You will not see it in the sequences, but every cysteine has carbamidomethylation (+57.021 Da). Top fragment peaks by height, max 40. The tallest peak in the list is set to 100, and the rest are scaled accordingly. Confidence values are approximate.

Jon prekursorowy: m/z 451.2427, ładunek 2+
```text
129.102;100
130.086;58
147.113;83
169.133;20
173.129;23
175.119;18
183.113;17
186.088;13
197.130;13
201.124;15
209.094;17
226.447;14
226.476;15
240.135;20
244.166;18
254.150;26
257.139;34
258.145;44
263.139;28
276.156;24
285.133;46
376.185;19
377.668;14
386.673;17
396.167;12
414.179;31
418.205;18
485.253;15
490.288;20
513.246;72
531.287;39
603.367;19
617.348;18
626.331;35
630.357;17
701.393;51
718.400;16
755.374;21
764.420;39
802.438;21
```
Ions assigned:
129.102,y1-H2O
130.086,y1-NH3
147.113,y1
257.139,a2
258.145,y2-H2O
276.156,y2
285.133,b2
376.185,int. FEV
396.167,b3-H2O
414.179,b3
485.253,a4
513.246,b4
617.348,y5
626.331,b5
755.374,b6
764.420,y6
Proposed peptide: HFEVIEK
How sure: almost certain
Not ruled out: none
Elemental formula: C42H64N10O12 | Share of listed intensity explained: 57% | Bond coverage: 6 of 6 | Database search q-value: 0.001 | Neutral mass: 900.471 Da

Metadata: Recorded for this sample: organism: Mycobacterium smegmatis; material: cell lysate immunoprecipitate; treatment: anti-FLAG pull-down; time: 12 h growth. Enzymatic digestion was performed using trypsin. Run on orbitrap, fragmented with HCD.